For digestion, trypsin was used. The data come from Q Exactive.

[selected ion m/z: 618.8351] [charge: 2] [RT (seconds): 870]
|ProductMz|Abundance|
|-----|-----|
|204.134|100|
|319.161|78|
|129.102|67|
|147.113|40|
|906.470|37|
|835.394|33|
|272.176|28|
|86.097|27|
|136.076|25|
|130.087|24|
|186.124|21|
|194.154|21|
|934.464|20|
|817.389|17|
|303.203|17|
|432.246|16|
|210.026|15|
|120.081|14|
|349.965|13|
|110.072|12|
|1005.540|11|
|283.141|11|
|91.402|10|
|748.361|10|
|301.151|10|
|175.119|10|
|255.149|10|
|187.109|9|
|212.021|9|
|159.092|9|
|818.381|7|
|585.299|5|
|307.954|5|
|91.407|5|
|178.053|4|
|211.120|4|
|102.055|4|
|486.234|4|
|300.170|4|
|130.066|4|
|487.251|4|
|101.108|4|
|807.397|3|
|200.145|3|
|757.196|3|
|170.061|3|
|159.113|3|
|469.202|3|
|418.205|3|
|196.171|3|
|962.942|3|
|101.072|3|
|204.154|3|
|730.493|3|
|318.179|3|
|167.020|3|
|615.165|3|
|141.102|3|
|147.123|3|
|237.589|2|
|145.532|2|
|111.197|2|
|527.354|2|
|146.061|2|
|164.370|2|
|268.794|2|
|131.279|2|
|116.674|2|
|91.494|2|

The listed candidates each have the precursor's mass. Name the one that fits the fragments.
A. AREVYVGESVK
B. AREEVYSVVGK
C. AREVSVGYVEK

B: AREEVYSVVGK. b and y ions matched to peaks: 1 for A, 9 for B and 1 for C.

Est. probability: 0.99
Ion assignments: 101.108: K immonium; 102.055: E immonium; 129.102: y1-H2O; 130.087: y1-NH3; 136.076: Y immonium; 147.113: y1; 186.124: y2-H2O; 187.109: y2-NH3; 204.134: y2; 211.120: b2-NH3; 303.203: y3; 418.205: b7++; 469.202: b4-NH3; 486.234: b4; 585.299: b5; 748.361: b6; 807.397: a7; 817.389: b7-H2O; 835.394: b7; 906.470: a8; 934.464: b8